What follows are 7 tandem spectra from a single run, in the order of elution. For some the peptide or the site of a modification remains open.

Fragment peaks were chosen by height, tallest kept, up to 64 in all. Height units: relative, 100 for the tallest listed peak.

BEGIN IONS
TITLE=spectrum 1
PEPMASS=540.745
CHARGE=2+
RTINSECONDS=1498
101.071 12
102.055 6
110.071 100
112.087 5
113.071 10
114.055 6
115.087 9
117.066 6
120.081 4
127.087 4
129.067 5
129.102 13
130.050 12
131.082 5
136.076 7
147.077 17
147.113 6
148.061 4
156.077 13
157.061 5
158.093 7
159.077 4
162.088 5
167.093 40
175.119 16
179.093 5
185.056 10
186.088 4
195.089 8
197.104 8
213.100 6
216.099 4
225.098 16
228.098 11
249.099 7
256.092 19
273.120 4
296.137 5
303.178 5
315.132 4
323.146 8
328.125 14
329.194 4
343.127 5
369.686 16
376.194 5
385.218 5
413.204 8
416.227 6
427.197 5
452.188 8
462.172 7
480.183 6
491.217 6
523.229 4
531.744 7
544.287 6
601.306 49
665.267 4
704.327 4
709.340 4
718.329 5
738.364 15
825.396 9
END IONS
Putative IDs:
  SD[Dehydrated]ASHGQSGPR [0.55]
  S[Dehydrated]DASHGQSGPR [0.35]
The peaks do not settle the modification site.
Protein: Filaggrin (FLG, P20930)
Organism: Homo sapiens
Assignments (best match): 101.071 Imm-Q, 110.071 Imm-H, 112.087 Imm-R-NH3, 131.082 AS-CO internal, 157.061 a2, 158.093 y1-NH3, 159.077 AS internal, 167.093 HG-CO internal, 175.119 y1, 185.056 b2, 186.088 GQ internal, 195.089 HG internal, 197.104 SH-CO internal, 216.099 QS internal, 225.098 SH internal, 228.098 a3, 256.092 b3, 273.120 GQS internal, 296.137 ASH internal, 315.132 a4, 323.146 HGQ internal, 329.194 y3, 343.127 b4, 369.686 y7²⁺, 413.204 y8²⁺, 416.227 y4, 452.188 a5, 462.172 b5-H2O, 480.183 b5, 531.744 parent-H2O²⁺, 544.287 y5, 601.306 y6, 665.267 b7, 738.364 y7, 825.396 y8

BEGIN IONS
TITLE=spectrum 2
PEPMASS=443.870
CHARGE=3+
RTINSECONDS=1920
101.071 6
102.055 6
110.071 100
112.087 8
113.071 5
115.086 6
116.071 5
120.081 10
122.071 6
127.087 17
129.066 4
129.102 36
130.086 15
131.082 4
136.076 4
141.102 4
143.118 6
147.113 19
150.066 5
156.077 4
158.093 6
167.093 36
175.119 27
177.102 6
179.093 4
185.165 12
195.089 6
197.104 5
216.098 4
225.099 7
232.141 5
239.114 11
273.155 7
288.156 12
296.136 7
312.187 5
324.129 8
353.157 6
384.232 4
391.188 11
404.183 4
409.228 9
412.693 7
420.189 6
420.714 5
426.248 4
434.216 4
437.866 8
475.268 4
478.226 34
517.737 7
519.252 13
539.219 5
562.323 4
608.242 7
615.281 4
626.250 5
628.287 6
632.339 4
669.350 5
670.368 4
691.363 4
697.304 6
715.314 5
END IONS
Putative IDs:
  [Carbamidomethyl]-ASHFQSHSSER [0.60]
  ASH[Carbamidomethyl]FQSHSSER [0.10]
The peaks do not settle the modification site.
Assignments (best match): 101.071 a1, 102.055 Imm-E, 110.071 Imm-H, 112.087 Imm-R-NH3, 120.081 Imm-F, 129.066 b1, 158.093 y1-NH3, 175.119 y1, 216.098 b2, 353.157 b3, 391.188 y3, 437.866 parent-H2O³⁺, 478.226 y4, 615.281 y5, 628.287 b5, 697.304 b6-H2O, 715.314 b6

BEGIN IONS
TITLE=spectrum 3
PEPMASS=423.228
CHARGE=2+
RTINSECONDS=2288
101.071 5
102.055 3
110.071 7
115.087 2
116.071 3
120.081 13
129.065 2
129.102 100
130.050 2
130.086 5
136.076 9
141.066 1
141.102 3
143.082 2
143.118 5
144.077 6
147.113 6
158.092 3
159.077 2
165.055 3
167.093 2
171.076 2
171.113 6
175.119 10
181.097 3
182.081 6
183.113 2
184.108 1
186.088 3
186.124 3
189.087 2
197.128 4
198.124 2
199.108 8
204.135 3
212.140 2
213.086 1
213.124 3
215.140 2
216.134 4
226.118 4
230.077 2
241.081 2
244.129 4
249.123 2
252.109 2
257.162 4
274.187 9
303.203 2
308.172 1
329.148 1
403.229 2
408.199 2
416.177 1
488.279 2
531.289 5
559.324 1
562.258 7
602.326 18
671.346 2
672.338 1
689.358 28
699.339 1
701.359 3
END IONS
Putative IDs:
  [Carbamidomethyl]-VSAQEVR [0.85]
Elemental formula: C34H60N12O13
Bond coverage: 6 of 6
Protein: Ezrin (EZR, P15311)
Organism: Homo sapiens
Assignments: 101.071 Imm-Q, 102.055 Imm-E, 129.102 a1, 141.066 SA-H2O internal, 158.092 y1-NH3, 159.077 SA internal, 175.119 y1, 216.134 a2, 226.118 b2-H2O, 244.129 b2, 257.162 y2-NH3, 274.187 y2, 329.148 AQE internal, 403.229 y3, 416.177 SAQE internal, 531.289 y4, 602.326 y5, 672.338 y6-NH3, 689.358 y6

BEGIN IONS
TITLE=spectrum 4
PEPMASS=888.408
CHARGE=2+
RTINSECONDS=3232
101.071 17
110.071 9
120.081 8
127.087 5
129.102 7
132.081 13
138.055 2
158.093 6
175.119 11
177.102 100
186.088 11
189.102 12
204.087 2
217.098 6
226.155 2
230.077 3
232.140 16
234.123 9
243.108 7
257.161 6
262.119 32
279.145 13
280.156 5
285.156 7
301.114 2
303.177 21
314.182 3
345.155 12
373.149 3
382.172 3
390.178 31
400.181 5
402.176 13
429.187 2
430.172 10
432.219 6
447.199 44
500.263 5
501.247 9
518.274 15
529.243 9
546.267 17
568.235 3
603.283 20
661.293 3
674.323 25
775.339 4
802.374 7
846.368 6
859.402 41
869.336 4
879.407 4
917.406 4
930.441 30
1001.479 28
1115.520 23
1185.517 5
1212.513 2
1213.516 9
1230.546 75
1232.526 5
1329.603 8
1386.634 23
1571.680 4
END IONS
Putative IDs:
  [Carbamidomethyl]-FGQGVDNAAGQAGNEAGR [0.65]
Assignments: 101.071 Imm-Q, 120.081 Imm-F, 158.093 y1-NH3, 175.119 y1, 177.102 a1, 186.088 GQ internal, 230.077 DN internal, 232.140 y2, 234.123 a2, 243.108 GQG internal, 262.119 b2, 285.156 QGV internal, 301.114 DNA internal, 303.177 y3, 373.149 b3-NH3, 390.178 b3, 400.181 QGVD internal, 429.187 b4-H2O, 430.172 b4-NH3, 432.219 y4, 447.199 b4, 501.247 y11²⁺, 518.274 a5, 529.243 b5-NH3, 546.267 b5, 603.283 y6, 661.293 b6, 674.323 y7, 775.339 b7, 802.374 y8, 846.368 b8, 859.402 y9, 879.407 parent-H2O²⁺, 917.406 b9, 930.441 y10, 1001.479 y11, 1115.520 y12, 1213.516 b13-NH3, 1230.546 b13, 1329.603 y14, 1386.634 y15

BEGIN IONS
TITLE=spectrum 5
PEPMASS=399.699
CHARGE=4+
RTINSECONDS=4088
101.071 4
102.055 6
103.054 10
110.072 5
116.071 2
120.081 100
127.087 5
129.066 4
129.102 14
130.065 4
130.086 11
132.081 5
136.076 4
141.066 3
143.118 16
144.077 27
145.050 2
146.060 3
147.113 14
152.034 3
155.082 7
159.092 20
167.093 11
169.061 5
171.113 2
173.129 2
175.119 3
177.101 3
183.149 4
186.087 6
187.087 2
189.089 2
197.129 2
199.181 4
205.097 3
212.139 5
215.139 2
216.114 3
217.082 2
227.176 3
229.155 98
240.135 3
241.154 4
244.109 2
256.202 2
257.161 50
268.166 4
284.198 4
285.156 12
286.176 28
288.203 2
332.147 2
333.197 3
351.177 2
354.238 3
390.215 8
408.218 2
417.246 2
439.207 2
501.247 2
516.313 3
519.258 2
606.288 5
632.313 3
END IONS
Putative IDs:
  FGQGVHH[Carbamidomethyl]GLSEGWK [0.35]
  FGQGVH[Carbamidomethyl]HGLSEGWK [0.30]
  [Carbamidomethyl]-FGQGVHHGLSEGWK [0.10]
The peaks do not settle the modification site.
Assignments (best match): 101.071 Imm-Q, 102.055 Imm-E, 110.072 Imm-H, 120.081 Imm-F, 129.102 y1-H2O, 130.086 y1-NH3, 147.113 y1, 159.092 Imm-W, 177.101 a2, 187.087 b2-H2O, 205.097 b2, 285.156 QGV internal, 333.197 y2, 390.215 y3, 439.207 b8²⁺, 501.247 y4-H2O, 519.258 y4, 606.288 y5, 632.313 y11²⁺

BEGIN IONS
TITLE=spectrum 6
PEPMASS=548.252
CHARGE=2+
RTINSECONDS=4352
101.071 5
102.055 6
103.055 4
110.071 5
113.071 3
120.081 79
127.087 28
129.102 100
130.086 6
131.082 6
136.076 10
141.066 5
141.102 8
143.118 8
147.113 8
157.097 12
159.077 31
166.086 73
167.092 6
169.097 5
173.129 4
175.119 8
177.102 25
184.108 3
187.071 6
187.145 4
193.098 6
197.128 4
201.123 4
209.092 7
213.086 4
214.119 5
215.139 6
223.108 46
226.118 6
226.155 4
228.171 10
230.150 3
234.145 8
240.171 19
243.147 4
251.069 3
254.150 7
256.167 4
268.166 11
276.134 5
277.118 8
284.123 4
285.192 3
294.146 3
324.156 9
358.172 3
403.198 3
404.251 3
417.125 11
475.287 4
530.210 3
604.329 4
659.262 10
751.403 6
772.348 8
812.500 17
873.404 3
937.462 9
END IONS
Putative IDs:
  NKDDE[Carbamidomethyl]LTGF [0.50]
  NKDD[Carbamidomethyl]ELTGF [0.20]
The peaks do not settle the modification site.
Assignments (best match): 120.081 Imm-F, 166.086 y1, 167.092 y1+i, 223.108 y2, 226.118 b2-NH3, 243.147 b2, 324.156 y3, 358.172 b3, 417.125 DDE[Carbamidomethyl] internal, 530.210 DDE[Carbamidomethyl]L internal, 659.262 b5, 772.348 b6

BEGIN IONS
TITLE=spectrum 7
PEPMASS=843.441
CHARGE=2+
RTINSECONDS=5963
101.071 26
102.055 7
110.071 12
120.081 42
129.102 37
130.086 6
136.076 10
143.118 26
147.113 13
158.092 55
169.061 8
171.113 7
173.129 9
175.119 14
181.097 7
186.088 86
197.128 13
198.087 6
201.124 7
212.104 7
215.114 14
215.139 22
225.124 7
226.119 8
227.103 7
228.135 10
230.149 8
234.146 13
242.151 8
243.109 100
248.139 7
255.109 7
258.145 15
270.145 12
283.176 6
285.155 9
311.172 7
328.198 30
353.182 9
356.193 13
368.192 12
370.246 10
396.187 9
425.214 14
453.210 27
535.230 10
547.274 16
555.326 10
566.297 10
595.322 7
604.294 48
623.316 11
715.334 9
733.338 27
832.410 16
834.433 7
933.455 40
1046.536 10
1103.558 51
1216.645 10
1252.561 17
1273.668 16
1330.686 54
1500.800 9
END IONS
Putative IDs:
  [Carbamidomethyl]-GAGIGGLGITVEGPSESK [0.30]
Assignments: 102.055 Imm-E, 129.102 y1-H2O, 130.086 y1-NH3, 143.118 GI-CO internal, 147.113 y1, 158.092 a2, 171.113 GI internal, 173.129 TV-CO internal, 186.088 b2, 197.128 IT-H2O internal, 201.124 TV internal, 215.114 a3, 215.139 IT internal, 228.135 GIG internal, 234.146 y2, 242.151 AGI internal, 243.109 b3, 285.155 GIGG internal, 328.198 a4, 356.193 b4, 547.274 y5, 604.294 y6, 715.334 y7-H2O, 733.338 y7, 832.410 y8, 834.433 parent-H2O²⁺, 933.455 y9, 1046.536 y10, 1103.558 y11, 1216.645 y12, 1273.668 y13, 1330.686 y14, 1500.800 y16

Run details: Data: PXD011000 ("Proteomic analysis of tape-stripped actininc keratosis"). Sample organism: Homo sapiens. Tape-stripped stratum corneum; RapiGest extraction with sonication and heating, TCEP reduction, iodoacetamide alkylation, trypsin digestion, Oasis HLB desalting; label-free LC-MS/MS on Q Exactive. Conditions of this sample: material: skin stratum corneum (tape strip); clinical group: actinic keratosis lesion. Enzyme used for proteolysis: trypsin. The instrument was Q Exactive, and the fragmentation method was HCD.